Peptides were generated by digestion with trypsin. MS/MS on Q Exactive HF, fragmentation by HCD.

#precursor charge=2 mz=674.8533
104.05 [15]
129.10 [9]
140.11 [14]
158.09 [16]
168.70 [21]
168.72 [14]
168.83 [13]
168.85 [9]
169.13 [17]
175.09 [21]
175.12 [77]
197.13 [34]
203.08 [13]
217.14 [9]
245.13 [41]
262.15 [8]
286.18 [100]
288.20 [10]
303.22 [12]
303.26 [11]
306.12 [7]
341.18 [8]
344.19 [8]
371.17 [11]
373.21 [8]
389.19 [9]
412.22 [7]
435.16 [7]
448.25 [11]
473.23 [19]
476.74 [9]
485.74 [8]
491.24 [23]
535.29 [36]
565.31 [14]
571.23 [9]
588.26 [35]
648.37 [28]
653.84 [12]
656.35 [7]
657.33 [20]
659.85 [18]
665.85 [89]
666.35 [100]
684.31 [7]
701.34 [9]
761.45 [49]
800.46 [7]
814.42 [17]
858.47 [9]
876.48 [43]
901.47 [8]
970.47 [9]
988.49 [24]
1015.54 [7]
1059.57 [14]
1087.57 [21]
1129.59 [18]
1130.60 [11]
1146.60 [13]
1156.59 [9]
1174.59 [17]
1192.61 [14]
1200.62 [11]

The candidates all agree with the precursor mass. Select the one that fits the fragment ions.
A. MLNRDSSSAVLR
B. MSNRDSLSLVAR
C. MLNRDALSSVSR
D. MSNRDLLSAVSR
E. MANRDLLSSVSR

MANRDLLSSVSR, choice E.

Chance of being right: 99%
Ion assignments: 666.35 prec-NH3²⁺ | 665.85 prec-H2O²⁺ | 175.12 y1 | 761.45 y7 | 876.48 y8 | 245.13 y2-NH3 | 535.29 y5 | 588.26 b5 | 648.37 y6 | 988.49 b9 | 175.09 a2 | 473.23 b4 | 1129.59 y10-NH3 | 814.42 b7 | 1174.59 b11 | 158.09 y1-NH3 | 104.05 M immonium | 565.31 y10-NH3²⁺ | 1146.60 a11 | 203.08 b2 | 448.25 y4 | 1200.62 y11-NH3 | 858.47 y8-H2O | 571.23 b5-NH3 | 701.34 b6 | 970.47 b9-H2O | 262.15 y2 | 485.74 b9-H2O²⁺ | 344.19 y3-NH3 | 1015.54 y9-NH3 | 684.31 b6-NH3